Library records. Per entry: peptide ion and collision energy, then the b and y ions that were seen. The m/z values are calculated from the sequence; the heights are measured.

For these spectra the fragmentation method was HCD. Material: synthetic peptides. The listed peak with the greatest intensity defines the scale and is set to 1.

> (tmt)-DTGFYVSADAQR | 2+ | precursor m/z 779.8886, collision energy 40
175.119 = 0.54 y1
303.178 = 0.09 y2
345.197 = 0.43 b1
374.215 = 1.00 y3
446.245 = 0.12 b2
489.242 = 0.06 y4
503.266 = 0.25 b3
560.279 = 0.09 y5
647.311 = 0.12 y6
650.335 = 0.56 b4
813.398 = 0.41 b5
909.442 = 0.07 y8
912.466 = 0.09 b6
1113.532 = 0.07 y10
1185.562 = 0.07 b9
1214.580 = 0.18 y11

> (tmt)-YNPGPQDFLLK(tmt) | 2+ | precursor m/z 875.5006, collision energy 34
376.276 = 0.53 y1
393.234 = 0.44 b1
489.360 = 0.28 y2
507.276 = 1.00 b2
545.329 = 0.06 y7 2+
602.444 = 0.16 y3
604.329 = 0.06 b3
622.366 = 0.19 y9 2+
661.351 = 0.19 b4
679.388 = 0.06 y10 2+
749.512 = 0.38 y4
864.539 = 0.09 y5
886.462 = 0.06 b6
1001.489 = 0.25 b7
1089.651 = 0.12 y7
1146.672 = 0.09 y8
1148.557 = 0.03 b8
1243.725 = 0.41 y9
1261.641 = 0.09 b9
1357.768 = 0.09 y10
1374.725 = 0.09 b10

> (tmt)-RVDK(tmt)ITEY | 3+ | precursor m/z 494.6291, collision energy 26
182.081 = 0.48 y1
300.687 = 1.00 b3 2+
311.124 = 0.08 y2
535.858 = 0.10 b5 2+
586.382 = 0.22 b6 2+
600.367 = 0.13 b3
650.903 = 0.38 b7 2+
882.513 = 0.52 y5

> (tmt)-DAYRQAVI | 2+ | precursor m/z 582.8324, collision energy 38
132.102 = 0.13 y1
231.170 = 0.22 y2
345.197 = 0.55 b1
368.203 = 0.90 b4 2+
416.234 = 0.51 b2
432.232 = 0.36 b5 2+
467.751 = 0.64 b6 2+
517.285 = 0.49 b7 2+
579.298 = 0.59 b3
586.367 = 0.09 y5
735.399 = 0.23 b4
749.430 = 0.11 y6
820.468 = 1.00 y7
934.494 = 0.05 b6

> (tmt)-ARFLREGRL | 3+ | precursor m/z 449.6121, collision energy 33
132.102 = 0.40 y1
229.158 = 0.33 b2 2+
301.207 = 0.13 b1
315.688 = 0.20 y5 2+
345.224 = 0.93 y3
359.234 = 0.20 b4 2+
372.230 = 0.20 y6 2+
437.285 = 0.87 b5 2+
445.764 = 0.40 y7 2+
474.267 = 1.00 y4
501.806 = 0.60 b6 2+
630.368 = 0.13 y5
743.452 = 0.13 y6

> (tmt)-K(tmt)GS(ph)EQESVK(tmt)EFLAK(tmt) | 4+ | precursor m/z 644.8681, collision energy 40
294.218 = 0.12 b1 2+
322.728 = 0.14 b2 2+
376.276 = 1.00 y1
406.228 = 0.03 b3 2+
447.313 = 0.50 y2
534.778 = 0.05 b5 2+
546.327 = 0.03 y10 3+
560.397 = 0.28 y3
587.428 = 0.08 b1
589.342 = 0.04 y11 3+
597.387 = 0.19 y6 2+
599.299 = 0.05 b6 2+
624.002 = 0.06 b10 3+
644.450 = 0.16 b2
646.921 = 0.07 y7 2+
690.437 = 0.19 y8 2+
707.465 = 0.28 y4
754.958 = 0.14 y9 2+
818.987 = 0.12 y10 2+
836.508 = 0.17 y5
883.509 = 0.08 y11 2+

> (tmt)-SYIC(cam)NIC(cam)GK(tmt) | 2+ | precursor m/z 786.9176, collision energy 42
317.202 = 0.95 b1
376.276 = 0.55 y1
433.297 = 0.47 y2
480.266 = 1.00 b2
593.328 = 0.76 y3
706.412 = 0.18 y4
753.380 = 0.25 b4
820.455 = 0.17 y5
867.423 = 0.40 b5
980.485 = 0.25 y6

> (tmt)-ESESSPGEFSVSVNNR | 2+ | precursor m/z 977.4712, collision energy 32
175.119 = 0.14 y1
289.162 = 0.03 y2
359.213 = 0.36 b1
403.205 = 0.09 y3
446.245 = 0.14 b2
502.273 = 0.05 y4
575.287 = 0.44 b3
589.305 = 0.21 y5
662.319 = 0.35 b4
688.374 = 0.10 y6
749.352 = 0.80 b5
775.406 = 0.17 y7
903.426 = 0.06 b7
922.474 = 0.43 y8
1032.468 = 0.47 b8
1051.517 = 0.05 y9
1108.538 = 0.09 y10
1179.537 = 0.23 b9
1205.591 = 1.00 y11
1266.569 = 0.24 b10
1292.623 = 0.34 y12
1365.637 = 0.19 b11
1379.655 = 0.46 y13
1452.669 = 0.10 b12
1508.698 = 0.10 y14
1551.738 = 0.06 b13
1595.730 = 0.38 y15
1779.823 = 0.10 b15

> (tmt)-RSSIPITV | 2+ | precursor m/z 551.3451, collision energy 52
118.086 = 0.35 y1
219.134 = 0.45 y2
337.213 = 0.21 b4 2+
385.740 = 0.71 b5 2+
386.271 = 0.32 b1
473.303 = 0.23 b2
560.335 = 1.00 b3
673.419 = 0.44 b4
770.472 = 0.05 b5

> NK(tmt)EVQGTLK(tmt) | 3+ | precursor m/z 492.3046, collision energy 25
236.658 = 0.23 b2 2+
245.184 = 0.03 y2 2+
295.707 = 0.03 y3 2+
301.179 = 0.46 b3 2+
350.713 = 0.28 b4 2+
376.276 = 0.63 y1
388.247 = 0.18 y5 2+
414.742 = 0.14 b5 2+
437.782 = 0.03 y6 2+
443.253 = 0.08 b6 2+
472.308 = 0.42 b2
489.360 = 0.38 y2
493.777 = 0.11 b7 2+
502.303 = 0.02 y7 2+
550.319 = 0.03 b8 2+
590.407 = 0.20 y3
601.351 = 1.00 b3
647.429 = 0.95 y4
700.419 = 0.48 b4
775.488 = 0.85 y5
828.478 = 0.08 b5
874.556 = 0.05 y6